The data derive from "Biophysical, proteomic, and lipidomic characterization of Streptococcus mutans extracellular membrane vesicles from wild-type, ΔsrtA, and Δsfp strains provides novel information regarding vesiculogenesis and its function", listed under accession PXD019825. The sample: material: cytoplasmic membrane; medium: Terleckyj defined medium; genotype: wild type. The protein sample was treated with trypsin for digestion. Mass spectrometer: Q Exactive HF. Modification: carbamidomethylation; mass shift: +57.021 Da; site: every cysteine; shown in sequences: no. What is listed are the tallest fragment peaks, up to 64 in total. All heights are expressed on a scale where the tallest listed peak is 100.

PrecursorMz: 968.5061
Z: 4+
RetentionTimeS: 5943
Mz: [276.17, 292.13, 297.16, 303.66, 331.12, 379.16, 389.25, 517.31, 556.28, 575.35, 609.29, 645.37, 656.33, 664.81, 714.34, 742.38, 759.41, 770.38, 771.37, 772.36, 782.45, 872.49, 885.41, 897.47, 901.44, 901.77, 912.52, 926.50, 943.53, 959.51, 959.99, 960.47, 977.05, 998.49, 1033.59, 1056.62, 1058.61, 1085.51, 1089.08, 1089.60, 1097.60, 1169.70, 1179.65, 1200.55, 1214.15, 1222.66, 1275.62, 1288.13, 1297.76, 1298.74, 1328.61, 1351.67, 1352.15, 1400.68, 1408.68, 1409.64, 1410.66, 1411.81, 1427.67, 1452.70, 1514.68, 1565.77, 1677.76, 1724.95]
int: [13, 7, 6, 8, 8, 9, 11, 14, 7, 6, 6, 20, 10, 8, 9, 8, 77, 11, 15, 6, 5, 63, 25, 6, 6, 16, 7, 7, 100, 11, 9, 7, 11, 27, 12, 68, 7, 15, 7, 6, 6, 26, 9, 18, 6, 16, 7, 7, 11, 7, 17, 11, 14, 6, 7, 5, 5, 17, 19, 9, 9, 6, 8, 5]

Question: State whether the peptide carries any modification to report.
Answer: No, none to report.

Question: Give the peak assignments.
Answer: 276.17 [y2]; 292.13 [int(YQ)]; 331.12 [int(SDQ)]; 379.16 [int(SYQ)]; 389.25 [y3]; 517.31 [y4]; 645.37 [y5]; 656.33 [b6]; 664.81 [b12^2]; 714.34 [b13^2]; 742.38 [y6-NH3]; 759.41 [y6]; 771.37 [b7]; 872.49 [y7]; 885.41 [b8]; 901.44 [b24^3]; 901.77 [b24^3 iso1]; 912.52 [y16^2]; 926.50 [y8-NH3]; 943.53 [y8]; 977.05 [y17^2]; 998.49 [b9]; 1033.59 [y18^2]; 1056.62 [y9]; 1085.51 [b10]; 1097.60 [y19^2]; 1169.70 [y10]; 1200.55 [b11]; 1214.15 [y21-NH3^2]; 1222.66 [y21^2]; 1297.76 [y11]; 1328.61 [b12]; 1351.67 [b24^2]; 1409.64 [b13-H2O]; 1410.66 [b13-NH3]; 1411.81 [y12]; 1427.67 [b13]; 1514.68 [b14]; 1677.76 [b15]; 1724.95 [y15]

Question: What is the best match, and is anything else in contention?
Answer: KLDNNADNLSDQVSYQLEVANKNQLLAINQQLTR
P(correct): 0.99
Next best: none in contention

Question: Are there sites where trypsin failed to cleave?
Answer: 2 in total, after K1 and K22.

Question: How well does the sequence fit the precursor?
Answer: A theoretical m/z of 968.5041 puts the error at +2.1 ppm.

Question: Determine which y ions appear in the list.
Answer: y2, y3, y4, y5, y6, y7, y8, y9, y10, y11, y12, y15, y16, y17, y18, y19 and y21.